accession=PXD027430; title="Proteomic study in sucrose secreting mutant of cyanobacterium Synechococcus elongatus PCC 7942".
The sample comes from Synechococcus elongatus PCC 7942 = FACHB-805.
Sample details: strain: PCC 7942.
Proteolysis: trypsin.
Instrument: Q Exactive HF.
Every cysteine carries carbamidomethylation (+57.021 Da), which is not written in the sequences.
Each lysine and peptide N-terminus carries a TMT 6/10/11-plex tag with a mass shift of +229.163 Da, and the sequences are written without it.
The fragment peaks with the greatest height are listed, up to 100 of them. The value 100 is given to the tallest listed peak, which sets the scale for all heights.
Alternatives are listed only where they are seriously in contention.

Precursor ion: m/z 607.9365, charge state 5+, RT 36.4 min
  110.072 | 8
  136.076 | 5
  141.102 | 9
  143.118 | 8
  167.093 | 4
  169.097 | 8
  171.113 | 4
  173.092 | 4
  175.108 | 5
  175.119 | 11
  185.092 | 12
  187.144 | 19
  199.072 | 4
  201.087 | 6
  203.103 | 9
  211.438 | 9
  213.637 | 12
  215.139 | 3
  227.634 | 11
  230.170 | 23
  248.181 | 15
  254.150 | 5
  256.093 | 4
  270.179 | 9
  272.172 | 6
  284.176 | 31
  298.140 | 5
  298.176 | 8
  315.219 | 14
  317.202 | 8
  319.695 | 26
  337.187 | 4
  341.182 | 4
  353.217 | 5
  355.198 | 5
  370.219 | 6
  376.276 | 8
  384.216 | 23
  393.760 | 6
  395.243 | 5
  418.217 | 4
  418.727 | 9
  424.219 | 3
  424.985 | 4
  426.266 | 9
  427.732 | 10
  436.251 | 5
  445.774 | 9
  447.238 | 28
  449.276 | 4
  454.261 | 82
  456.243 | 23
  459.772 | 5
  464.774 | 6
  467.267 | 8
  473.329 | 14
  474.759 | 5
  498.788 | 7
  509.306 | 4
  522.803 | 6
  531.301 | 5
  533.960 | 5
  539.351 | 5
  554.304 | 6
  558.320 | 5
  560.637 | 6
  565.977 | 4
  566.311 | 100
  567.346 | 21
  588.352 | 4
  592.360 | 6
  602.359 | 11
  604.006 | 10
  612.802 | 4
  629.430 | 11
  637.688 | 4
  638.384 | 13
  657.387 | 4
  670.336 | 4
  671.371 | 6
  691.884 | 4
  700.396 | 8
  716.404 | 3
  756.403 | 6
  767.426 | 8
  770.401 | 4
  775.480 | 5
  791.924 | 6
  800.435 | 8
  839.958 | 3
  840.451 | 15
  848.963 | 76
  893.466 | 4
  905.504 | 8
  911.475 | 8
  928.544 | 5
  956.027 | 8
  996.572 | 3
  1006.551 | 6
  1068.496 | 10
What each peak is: imm. H = 110.072; internal PA-CO = 141.102; internal GL-CO = 143.118; internal PA = 169.097; internal GL = 171.113; internal AE-CO = 173.092; internal TT-CO = 175.108; internal PS = 185.092; internal LT-CO = 187.144; internal AE = 201.087; internal TT = 203.103; internal LT = 215.139; b2 2+ = 227.634; intact tag = 230.170; b3 2+ = 284.176; internal PAE = 298.140; y3 2+ = 315.219; b1 = 317.202; b4 2+ = 319.695; y1 = 376.276; b5 2+ = 384.216; y8 3+ = 395.243; b6-H2O 2+ = 418.727; a2 = 426.266; b6 2+ = 427.732; b2-H2O = 436.251; b7-H2O 2+ = 447.238; b2 = 454.261; b7 2+ = 456.243; y6 2+ = 464.774; y10 3+ = 467.267; y2 = 473.329; y12 3+ = 533.960; a3 = 539.351; b9-H2O 2+ = 554.304; y13 3+ = 566.311; b3 = 567.346; y8 2+ = 592.360; y14 3+ = 604.006; y3 = 629.430; y15 3+ = 637.688; b4 = 638.384; y16 3+ = 671.371; y10-NH3 2+ = 691.884; y10 2+ = 700.396; y11-NH3 2+ = 756.403; b5 = 767.426; y12-NH3 2+ = 791.924; y12 2+ = 800.435; y13-H2O 2+ = 839.958; y13-NH3 2+ = 840.451; y13 2+ = 848.963; b7-H2O = 893.466; y14 2+ = 905.504; b7 = 911.475; y6 = 928.544; y15 2+ = 956.027; y16 2+ = 1006.551
First choice: SHLAESGLTTIPAESEVRPSDRPK
Chance of being right: 0.99
Mods: only the fixed ones
Formula: C125[13C]8H221N35[15N]2O43
Mass error: +0.3 ppm
Explained intensity: 77%
Bonds covered: 18 of 23
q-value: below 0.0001
Protein: Carbamoyl phosphate synthase large chain (carB, Q31QC6)
Location: 551-574
Species: Synechococcus elongatus
Order taken from the database: A13-E14, S15-E16, V17-R18, P19-D21